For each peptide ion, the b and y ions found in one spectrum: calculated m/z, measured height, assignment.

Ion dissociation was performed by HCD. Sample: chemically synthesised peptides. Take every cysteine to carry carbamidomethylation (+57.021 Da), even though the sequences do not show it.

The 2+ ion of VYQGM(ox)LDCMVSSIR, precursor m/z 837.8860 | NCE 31
967.434 ... 999 (y8)
462.267 ... 759 (y4)
852.407 ... 729 (y7)
1080.518 ... 589 (y9)
1284.574 ... 589 (y11)
263.139 ... 350 (b2)
175.119 ... 230 (y1)
561.336 ... 210 (y5)
692.376 ... 210 (y6)
375.235 ... 200 (y3)
1227.553 ... 200 (y10)
1412.633 ... 110 (y12)
391.198 ... 80 (b3)
448.219 ... 70 (b4)
595.254 ... 70 (b5)
788.352 ... 70 (y13 2+)
288.203 ... 50 (y2)

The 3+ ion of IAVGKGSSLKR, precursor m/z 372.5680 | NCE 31
416.754 ... 999 (y8 2+)
647.383 ... 939 (y6)
501.806 ... 769 (y10 2+)
466.288 ... 569 (y9 2+)
832.500 ... 340 (y8)
388.243 ... 300 (y7 2+)
175.119 ... 270 (y1)
185.128 ... 210 (b2)
590.362 ... 130 (y5)
503.330 ... 80 (y4)
324.195 ... 60 (y6 2+)
775.478 ... 60 (y7)
303.214 ... 50 (y2)
416.298 ... 30 (y3)
252.169 ... 10 (y4 2+)

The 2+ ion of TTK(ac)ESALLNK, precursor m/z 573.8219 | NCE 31
774.436 ... 999 (y7)
944.541 ... 949 (y8)
645.393 ... 769 (y6)
472.774 ... 609 (y8 2+)
261.156 ... 559 (y2)
523.298 ... 360 (y9 2+)
203.103 ... 350 (b2)
374.240 ... 330 (y3)
487.324 ... 190 (y4)
147.113 ... 180 (y1)
558.361 ... 180 (y5)
373.208 ... 120 (b3)
1045.589 ... 80 (y9)
502.251 ... 70 (b4)
660.320 ... 50 (b6)
773.404 ... 30 (b7)

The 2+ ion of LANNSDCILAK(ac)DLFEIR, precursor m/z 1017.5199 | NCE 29
1033.568 ... 999 (y8)
1146.652 ... 949 (y9)
962.531 ... 579 (y7)
792.425 ... 529 (y6)
288.203 ... 320 (y2)
677.398 ... 320 (y5)
417.246 ... 270 (y3)
1259.736 ... 270 (y10)
564.314 ... 240 (y4)
175.119 ... 230 (y1)
1419.766 ... 230 (y11)
1534.793 ... 180 (y12)
1621.825 ... 140 (y13)
185.128 ... 120 (b2)
299.171 ... 110 (b3)
615.273 ... 110 (b6)
413.214 ... 80 (b4)
888.388 ... 80 (b8)
500.246 ... 70 (b5)
775.304 ... 60 (b7)
1001.472 ... 40 (b9)
1735.868 ... 40 (y14)
1072.509 ... 20 (b10)

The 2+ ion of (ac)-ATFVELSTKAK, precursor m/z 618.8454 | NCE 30
776.451 ... 999 (y7)
875.520 ... 919 (y8)
362.171 ... 909 (b3)
534.325 ... 569 (y5)
461.239 ... 509 (b4)
647.409 ... 509 (y6)
215.103 ... 490 (b2)
562.322 ... 470 (y10 2+)
511.798 ... 380 (y9 2+)
447.293 ... 280 (y4)
590.282 ... 270 (b5)
1022.588 ... 260 (y9)
218.150 ... 250 (y2)
346.245 ... 190 (y3)
147.113 ... 170 (y1)
438.263 ... 150 (y8 2+)
703.366 ... 70 (b6)
1090.578 ... 40 (b10)
1123.636 ... 40 (y10)
790.398 ... 30 (b7)
388.729 ... 10 (y7 2+)

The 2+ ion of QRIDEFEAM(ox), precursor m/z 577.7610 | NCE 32
166.053 ... 999 (y1)
918.432 ... 809 (b7)
237.090 ... 599 (y2)
989.469 ... 350 (b8)
642.321 ... 330 (b5)
789.389 ... 310 (b6)
513.278 ... 180 (b4)
285.167 ... 50 (b2)
459.719 ... 40 (b7 2+)
395.198 ... 30 (b6 2+)
366.133 ... 20 (y3)
398.251 ... 20 (b3)
513.201 ... 20 (y4)
321.664 ... 10 (b5 2+)

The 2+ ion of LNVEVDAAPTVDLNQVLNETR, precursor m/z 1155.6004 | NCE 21
1498.786 ... 999 (y13)
812.415 ... 650 (b8)
1201.617 ... 174 (y10)
741.378 ... 159 (b7)
1569.823 ... 159 (y14)
632.336 ... 127 (y5)
519.252 ... 111 (y4)
555.314 ... 111 (b5)
1755.887 ... 95 (y16)
456.245 ... 79 (b4)
670.341 ... 79 (b6)
1109.584 ... 79 (b11)
731.405 ... 63 (y6)
973.506 ... 63 (y8)
1640.860 ... 63 (y15)
276.167 ... 48 (y2)
175.119 ... 32 (y1)
228.134 ... 32 (b2)
327.203 ... 32 (b3)
405.209 ... 32 (y3)
785.415 ... 32 (y14 2+)
859.463 ... 32 (y7)
992.503 ... 32 (y18 2+)
1042.037 ... 32 (y19 2+)
1086.590 ... 32 (y9)
1300.686 ... 32 (y11)
1579.796 ... 32 (b15)
1678.865 ... 32 (b16)
749.897 ... 16 (y13 2+)
1010.515 ... 16 (b10)
1337.695 ... 16 (b13)
1401.733 ... 16 (y12)
1854.956 ... 16 (y17)

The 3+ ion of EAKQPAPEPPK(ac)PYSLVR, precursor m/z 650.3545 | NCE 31
549.819 ... 999 (y9 2+)
734.420 ... 380 (y6)
1001.578 ... 180 (y8)
1098.631 ... 140 (y9)
501.293 ... 110 (y8 2+)
851.426 ... 90 (b8)
457.241 ... 70 (b4)
625.330 ... 50 (b6)
367.713 ... 40 (y6 2+)
904.525 ... 40 (y7)
175.119 ... 30 (y1)
608.322 ... 30 (b11 2+)
637.367 ... 30 (y5)
329.182 ... 20 (b3)
452.766 ... 20 (y7 2+)
474.303 ... 20 (y4)
554.293 ... 20 (b5)
1324.726 ... 20 (y11)
662.867 ... 10 (y11 2+)